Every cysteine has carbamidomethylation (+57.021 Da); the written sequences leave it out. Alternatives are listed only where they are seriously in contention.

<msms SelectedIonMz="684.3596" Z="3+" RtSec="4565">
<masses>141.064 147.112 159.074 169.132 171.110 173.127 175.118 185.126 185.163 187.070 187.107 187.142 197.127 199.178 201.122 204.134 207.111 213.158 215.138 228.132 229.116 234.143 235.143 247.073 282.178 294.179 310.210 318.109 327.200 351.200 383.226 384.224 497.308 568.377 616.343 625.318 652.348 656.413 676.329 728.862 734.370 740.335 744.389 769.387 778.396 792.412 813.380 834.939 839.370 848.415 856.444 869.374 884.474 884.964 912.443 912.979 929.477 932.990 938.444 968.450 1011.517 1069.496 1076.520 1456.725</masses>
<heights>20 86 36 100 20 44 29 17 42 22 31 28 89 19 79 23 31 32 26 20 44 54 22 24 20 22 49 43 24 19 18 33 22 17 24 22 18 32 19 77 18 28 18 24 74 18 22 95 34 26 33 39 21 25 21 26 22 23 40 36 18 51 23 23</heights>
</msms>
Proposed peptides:
1. GQ[+0.9840]PVLVGTTSVERSEYLSK: probable, 90%
Modified residues: deamidation on Q2; Elemental formula: C89H147N23O32; Calculated mass: 2050.0583 Da; Share of listed intensity explained: 27%; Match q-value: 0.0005
Fragment assignments: 147.112: y1, 159.074: a2, 187.070: b2, 234.143: y2, 310.210: internal PVL, 728.862: y13++, 769.387: y14-H2O++, 778.396: y14++, 834.939: y15++, 884.474: y16++, 932.990: y17++, 1456.725: y13

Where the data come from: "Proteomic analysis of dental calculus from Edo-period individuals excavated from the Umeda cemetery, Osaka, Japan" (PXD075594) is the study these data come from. Protease used: trypsin. Spectra were recorded on Q Exactive Plus using HCD fragmentation.